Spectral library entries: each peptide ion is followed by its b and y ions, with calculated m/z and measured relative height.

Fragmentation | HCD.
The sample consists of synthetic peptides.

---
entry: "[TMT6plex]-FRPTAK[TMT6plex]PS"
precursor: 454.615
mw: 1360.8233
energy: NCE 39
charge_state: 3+
peakList:
  203.103: 999  # y2
  802.477: 340  # b5
  267.173: 220  # b2^2
  829.498: 220  # y6
  377.239: 180  # b1
  560.361: 170  # y3
  631.398: 140  # y4
  732.445: 90  # y5
  533.340: 70  # b2
  493.303: 60  # y7^2
  985.599: 60  # y7
  401.742: 50  # b5^2
  366.224: 30  # b4^2
  415.253: 30  # y6^2
  315.700: 20  # b3^2
  731.440: 20  # b4
  366.726: 10  # y5^2

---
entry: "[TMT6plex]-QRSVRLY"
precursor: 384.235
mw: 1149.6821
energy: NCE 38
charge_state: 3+
peakList:
  358.229: 999  # b1
  637.367: 951  # y5
  182.081: 809  # y1
  257.669: 785  # b2^2
  301.185: 761  # b3^2
  451.266: 738  # y3
  550.335: 666  # y4
  350.719: 476  # b4^2
  295.165: 238  # y2
  700.430: 214  # b4
  428.769: 119  # b5^2

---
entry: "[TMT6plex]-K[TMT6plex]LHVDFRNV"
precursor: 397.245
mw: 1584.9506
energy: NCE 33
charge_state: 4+
peakList:
  419.289: 999  # b3^2
  350.760: 609  # b2^2
  650.326: 430  # y5
  535.299: 360  # y4
  294.218: 180  # b1^2
  351.227: 100  # b5^3
  279.862: 90  # b3^3
  526.337: 70  # b5^2
  749.394: 60  # y6
  388.230: 30  # y3
  700.512: 30  # b2
  312.885: 20  # b4^3
  452.284: 20  # b7^3
  490.298: 20  # b8^3
  587.428: 20  # b1
  118.086: 10  # y1
  325.666: 10  # y5^2
  468.823: 10  # b4^2
  599.871: 10  # b6^2

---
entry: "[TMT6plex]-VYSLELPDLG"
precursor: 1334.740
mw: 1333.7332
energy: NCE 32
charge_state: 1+
peakList:
  821.461: 999  # b5
  934.545: 420  # b6
  579.334: 180  # b3
  692.418: 180  # b4
  329.239: 110  # b1
  492.302: 100  # b2
  1146.624: 100  # b8
  401.203: 30  # y4
  1259.708: 20  # b9
  514.287: 10  # y5

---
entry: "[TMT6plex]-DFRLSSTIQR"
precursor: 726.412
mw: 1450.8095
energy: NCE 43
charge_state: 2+
peakList:
  175.119: 999  # y1
  345.197: 639  # b1
  492.266: 170  # b2
  691.373: 170  # y6
  804.457: 170  # y7
  604.341: 110  # y5
  303.178: 90  # y2
  554.317: 90  # y9^2
  416.262: 60  # y3
  517.309: 50  # y4

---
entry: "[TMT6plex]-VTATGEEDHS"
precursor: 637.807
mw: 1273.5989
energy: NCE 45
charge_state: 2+
peakList:
  329.239: 999  # b1
  430.286: 806  # b2
  243.109: 783  # y2
  788.435: 772  # b6
  659.393: 613  # b5
  501.323: 568  # b3
  602.371: 534  # b4
  1032.505: 420  # b8
  917.478: 284  # b7
  358.136: 238  # y3
  106.050: 102  # y1

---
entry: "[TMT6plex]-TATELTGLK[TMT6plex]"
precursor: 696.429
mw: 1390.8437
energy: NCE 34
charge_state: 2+
peakList:
  376.276: 999  # y1
  632.345: 989  # b4
  647.429: 829  # y4
  546.381: 769  # y3
  331.218: 749  # b1
  402.255: 609  # b2
  745.429: 569  # b5
  760.513: 509  # y5
  503.303: 390  # b3
  846.477: 320  # b6
  990.603: 310  # y7
  1061.640: 290  # y8
  903.498: 280  # b7
  889.556: 260  # y6
  1016.583: 260  # b8
  489.360: 170  # y2

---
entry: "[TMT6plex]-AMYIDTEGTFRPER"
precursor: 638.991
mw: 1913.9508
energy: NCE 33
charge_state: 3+
peakList:
  546.775: 999  # y9^2
  823.422: 529  # b5
  175.119: 390  # y1
  595.311: 360  # b3
  431.730: 350  # y7^2
  432.248: 310  # b2
  870.927: 220  # b13^2
  401.214: 210  # y3
  301.207: 150  # b1
  708.395: 140  # b4
  807.883: 110  # y13^2
  924.470: 80  # b6
  1053.512: 80  # b7
  742.362: 70  # y12^2
  757.879: 60  # b11^2
  604.289: 30  # y10^2
  1092.543: 30  # y9
  496.251: 20  # y8^2

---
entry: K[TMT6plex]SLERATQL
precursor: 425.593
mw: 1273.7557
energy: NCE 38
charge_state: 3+
peakList:
  445.297: 999  # b2
  132.102: 669  # y1
  422.266: 440  # b5^2
  572.338: 420  # b8^2
  508.309: 320  # b7^2
  687.424: 210  # b4
  717.389: 200  # y6
  457.785: 190  # b6^2

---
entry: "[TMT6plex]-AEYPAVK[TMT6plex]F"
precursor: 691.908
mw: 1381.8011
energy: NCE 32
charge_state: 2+
peakList:
  790.502: 999  # y5
  430.250: 669  # b2
  593.313: 579  # b3
  609.368: 450  # b7^2
  953.566: 400  # y6
  860.472: 290  # b6
  523.344: 270  # y2
  1082.608: 250  # y7
  301.207: 210  # b1
  761.403: 200  # b5
  622.413: 140  # y3
  693.450: 90  # y4
  690.366: 40  # b4